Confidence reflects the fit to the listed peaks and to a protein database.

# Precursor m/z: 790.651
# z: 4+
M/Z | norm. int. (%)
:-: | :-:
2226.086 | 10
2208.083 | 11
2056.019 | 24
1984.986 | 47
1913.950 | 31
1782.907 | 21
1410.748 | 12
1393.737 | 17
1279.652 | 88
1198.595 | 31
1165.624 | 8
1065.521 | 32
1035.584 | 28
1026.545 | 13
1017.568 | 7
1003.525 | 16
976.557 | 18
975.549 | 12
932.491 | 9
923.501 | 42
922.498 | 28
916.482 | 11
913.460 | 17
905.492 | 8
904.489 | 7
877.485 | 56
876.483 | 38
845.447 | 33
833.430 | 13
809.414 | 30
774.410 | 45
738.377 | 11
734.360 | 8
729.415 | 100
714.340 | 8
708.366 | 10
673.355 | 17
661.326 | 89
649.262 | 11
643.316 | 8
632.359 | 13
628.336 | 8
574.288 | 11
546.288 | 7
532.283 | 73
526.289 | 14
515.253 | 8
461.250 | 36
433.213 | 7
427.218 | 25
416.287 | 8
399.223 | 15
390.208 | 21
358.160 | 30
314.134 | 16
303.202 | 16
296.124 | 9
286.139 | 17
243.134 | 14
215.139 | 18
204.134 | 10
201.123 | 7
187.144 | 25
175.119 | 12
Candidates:
* GLDIKQEELGDLVDKEMAATSAAIEAATNR (confidence 99%)
Bond coverage: 18 of 29
Measured neutral mass: 3158.575 Da
Assigned peaks:
y1: 175.119
internal EL-CO: 215.139
internal EL: 243.134
b3: 286.139
y3: 390.208
b4: 399.223
y4: 461.250
y5-NH3: 515.253
y5: 532.283
y6-H2O: 643.316
y6: 661.326
y7: 774.410
y8: 845.447
b8: 913.460
y9: 916.482
b9: 1026.545
b11: 1198.595
b13: 1410.748
b16: 1782.907
b17: 1913.950
b18: 1984.986
b19: 2056.019
b21-H2O: 2226.086

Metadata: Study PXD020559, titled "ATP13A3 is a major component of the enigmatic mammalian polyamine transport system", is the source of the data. Sample from Cricetulus griseus. Experimental condition: strain: CHO cells; material: cells; extract: membrane fraction. The digest was prepared with trypsin. Acquisition was done on Q Exactive HF. Fragment m/z values are singly charged equivalents where a charge could be assigned, and as recorded otherwise.